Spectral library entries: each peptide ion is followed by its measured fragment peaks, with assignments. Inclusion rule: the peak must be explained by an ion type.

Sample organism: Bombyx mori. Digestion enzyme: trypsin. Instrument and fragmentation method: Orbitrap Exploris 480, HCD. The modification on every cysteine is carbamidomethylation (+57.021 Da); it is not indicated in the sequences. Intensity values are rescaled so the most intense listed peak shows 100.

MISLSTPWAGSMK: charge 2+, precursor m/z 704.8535
147.113	9% y1
159.092	10% imm(W)
171.113	4% TP-CO internal
173.130	14% IS-CO internal
183.114	3% IS-H2O internal
199.108	3% TP internal
201.124	16% IS internal
217.138	100% a2
245.133	25% b2
314.154	16% b3-H2O
332.164	17% b3
355.177	4% PWA internal
422.209	12% y4
427.242	3% b4-H2O
493.246	16% y5
499.231	3% PWAGS internal
679.327	5% y6
758.369	4% y7-H2O
776.379	50% y7
859.414	3% y8-H2O
877.427	13% y8
964.459	27% y9
1077.552	8% y10
1146.575	3% y11-H2O
1164.577	36% y11
Match confidence: very high

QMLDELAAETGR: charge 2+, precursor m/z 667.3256
175.120	86% y1
232.112	49% a2
242.096	41% b2-H2O
260.108	29% b2
333.189	50% y3
462.233	26% y4
533.269	56% y5
604.307	100% y6
717.392	46% y7
846.438	28% y8
Match confidence: very high

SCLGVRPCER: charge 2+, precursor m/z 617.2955
158.093	8% y1-NH3
175.119	100% y1
220.076	12% a2
248.071	64% b2
304.162	10% y2
418.179	10% b4
485.247	7% y8-NH3 2+
493.766	10% y8 2+
544.221	9% y4-NH3
561.248	44% y4
673.348	15% b6
700.323	22% y5-NH3
799.388	10% y6-NH3
856.406	76% y7-NH3
969.496	40% y8-NH3
1031.482	20% a9
1059.474	21% b9
Match confidence: very high